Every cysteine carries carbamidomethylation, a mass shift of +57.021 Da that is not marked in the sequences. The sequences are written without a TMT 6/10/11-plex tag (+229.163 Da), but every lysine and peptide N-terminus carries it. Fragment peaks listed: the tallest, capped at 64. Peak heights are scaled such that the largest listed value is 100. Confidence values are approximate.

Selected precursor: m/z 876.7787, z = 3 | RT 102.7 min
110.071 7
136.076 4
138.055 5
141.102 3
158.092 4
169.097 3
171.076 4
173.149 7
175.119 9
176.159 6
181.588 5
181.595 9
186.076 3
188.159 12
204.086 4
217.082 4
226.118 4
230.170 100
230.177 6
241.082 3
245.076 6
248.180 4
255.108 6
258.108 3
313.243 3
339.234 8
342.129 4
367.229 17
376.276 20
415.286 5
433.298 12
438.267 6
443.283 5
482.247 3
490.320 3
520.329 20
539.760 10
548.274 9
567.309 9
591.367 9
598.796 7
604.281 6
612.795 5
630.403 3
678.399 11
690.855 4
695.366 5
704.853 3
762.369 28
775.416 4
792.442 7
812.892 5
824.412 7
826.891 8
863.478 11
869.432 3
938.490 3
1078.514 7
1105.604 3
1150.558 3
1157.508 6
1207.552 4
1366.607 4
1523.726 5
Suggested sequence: HAEQERDELADEIANSASGK
Certainty: firm, 99%
Lower-ranked matches: -
Molecular formula: C103[13C]8H180N30[15N]2O41
Precursor mass error: -1.9 ppm
Observed mass: 2627.314 Da
Stretches of unproven order: R6-D7, L9-A10
What each peak is: 110.071: immonium H | 217.082: int. DE-CO | 230.170: cleaved tag | 245.076: int. DE | 258.108: int. EQ | 339.234: a1 | 367.229: b1 | 376.276: y1 | 415.286: y2-H2O | 433.298: y2 | 438.267: b2 | 482.247: b6-NH3++ | 520.329: y3 | 539.760: b7-NH3++ | 548.274: b7++ | 567.309: b3 | 591.367: y4 | 604.281: b8-NH3++ | 612.795: b8++ | 678.399: y5 | 695.366: b4 | 704.853: b10++ | 762.369: b11++ | 775.416: y6-NH3 | 792.442: y6 | 824.412: b5 | 826.891: b12++ | 863.478: y7 | 1078.514: b7-NH3 | 1105.604: y9 | 1207.552: b8-NH3 | 1523.726: b11

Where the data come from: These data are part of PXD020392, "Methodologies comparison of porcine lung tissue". The sample was obtained from Sus scrofa domesticus. Lung proteins extracted by boiling in SDS/NP-40 lysis buffer, BCA and in-gel quantitation, TMT 11-plex labelling, peptide fractionation, Orbitrap LC-MS with MS2, SPS-MS3 or RTS-MS3 acquisition. The sample: material: lung tissue; tmt mix: control and hydrogen sulfide inhalation lung samples; fraction: fraction 4. Protein digestion was performed with trypsin. Fragment spectra were generated by HCD and measured on Orbitrap Fusion Lumos.